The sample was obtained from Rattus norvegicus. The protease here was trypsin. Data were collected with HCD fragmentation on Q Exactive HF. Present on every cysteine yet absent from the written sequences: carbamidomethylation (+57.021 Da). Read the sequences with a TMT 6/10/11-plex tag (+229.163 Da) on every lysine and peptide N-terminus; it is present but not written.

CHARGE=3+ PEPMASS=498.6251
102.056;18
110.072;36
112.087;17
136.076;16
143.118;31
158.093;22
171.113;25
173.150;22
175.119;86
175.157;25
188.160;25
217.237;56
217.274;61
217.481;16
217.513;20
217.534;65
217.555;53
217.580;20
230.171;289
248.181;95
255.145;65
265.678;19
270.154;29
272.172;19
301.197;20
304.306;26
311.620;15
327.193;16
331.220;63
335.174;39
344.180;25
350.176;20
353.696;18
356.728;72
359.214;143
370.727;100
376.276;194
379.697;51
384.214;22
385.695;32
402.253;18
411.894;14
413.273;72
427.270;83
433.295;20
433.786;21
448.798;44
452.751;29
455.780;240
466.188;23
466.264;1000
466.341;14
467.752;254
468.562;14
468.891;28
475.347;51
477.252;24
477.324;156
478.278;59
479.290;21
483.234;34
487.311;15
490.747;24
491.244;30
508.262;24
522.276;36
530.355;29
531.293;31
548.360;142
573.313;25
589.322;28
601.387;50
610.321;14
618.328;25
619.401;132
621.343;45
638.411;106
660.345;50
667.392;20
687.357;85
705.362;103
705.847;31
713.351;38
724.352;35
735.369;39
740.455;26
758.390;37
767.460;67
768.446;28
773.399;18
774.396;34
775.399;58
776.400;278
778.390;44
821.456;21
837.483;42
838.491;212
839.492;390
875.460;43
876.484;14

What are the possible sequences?
TAESSAVAATK, very high, 99%

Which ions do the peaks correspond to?
y1 (376.276), y2 (477.324), y3 (548.360), y4 (619.401), b1 (331.220), b2 (402.253), b3 (531.293), b4 (618.328), b5 (705.362), b6 (776.400), b7 (875.460), y3-H2O (530.355), y3-H2O(2+) (265.678), y4-H2O (601.387), y4-H2O(2+) (301.197), y10-H2O(2+) (573.313), b5-H2O (687.357), b6-H2O (758.390), imm E (102.056), whole tag (230.171)

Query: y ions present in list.
y1, y2, y3 and y4.

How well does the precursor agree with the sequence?
The m/z calculates to 498.6240, so the error is +2.1 ppm.